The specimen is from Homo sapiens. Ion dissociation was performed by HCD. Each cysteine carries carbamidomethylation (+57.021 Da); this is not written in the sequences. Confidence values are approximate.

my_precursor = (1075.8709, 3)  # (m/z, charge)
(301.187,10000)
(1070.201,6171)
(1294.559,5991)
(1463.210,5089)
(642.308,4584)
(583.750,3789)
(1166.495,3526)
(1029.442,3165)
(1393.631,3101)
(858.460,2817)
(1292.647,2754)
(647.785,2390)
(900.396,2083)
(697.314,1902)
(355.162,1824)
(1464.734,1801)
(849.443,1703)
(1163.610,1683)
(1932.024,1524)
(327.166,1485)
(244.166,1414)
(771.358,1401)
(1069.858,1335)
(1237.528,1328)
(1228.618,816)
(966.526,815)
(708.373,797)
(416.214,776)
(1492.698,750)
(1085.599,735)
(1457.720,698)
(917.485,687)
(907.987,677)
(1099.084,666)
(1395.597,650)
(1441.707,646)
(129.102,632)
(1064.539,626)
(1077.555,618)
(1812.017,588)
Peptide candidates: {"[-17.0265]-QGSVYKVSRLETTISTVVGAHEEEPEDGPK": "90%"}
PTMs: cyclisation to pyroglutamate on the N-terminus | Elemental formula: C139H221N37O51 | Calculated monoisotopic mass: 3224.5837 Da | Precursor mass error: +2.2 ppm | Source protein: Substance-P receptor (TACR1, P25103) | Stretches of unproven order: Q1-V4, Y5-T16, P25-E26, P29-K30
Peak identities: 129.102 = y1-H2O, 244.166 = y2, 301.187 = y3, 327.166 = a4, 355.162 = b4, 416.214 = y4, 583.750 = y10²⁺, 642.308 = y6, 647.785 = y12²⁺, 697.314 = y13²⁺, 708.373 = b13-NH3²⁺, 771.358 = y7, 858.460 = b16-H2O²⁺, 900.396 = y8, 907.987 = b17-H2O²⁺, 966.526 = b18²⁺, 1029.442 = y9, 1069.858 = prec-H2O³⁺, 1070.201 = prec-NH3³⁺, 1099.084 = b21²⁺, 1163.610 = b22²⁺, 1166.495 = y10, 1237.528 = y11, 1292.647 = b24²⁺, 1294.559 = y12, 1393.631 = y13, 1463.210 = b27²⁺, 1492.698 = y14, 1932.024 = b18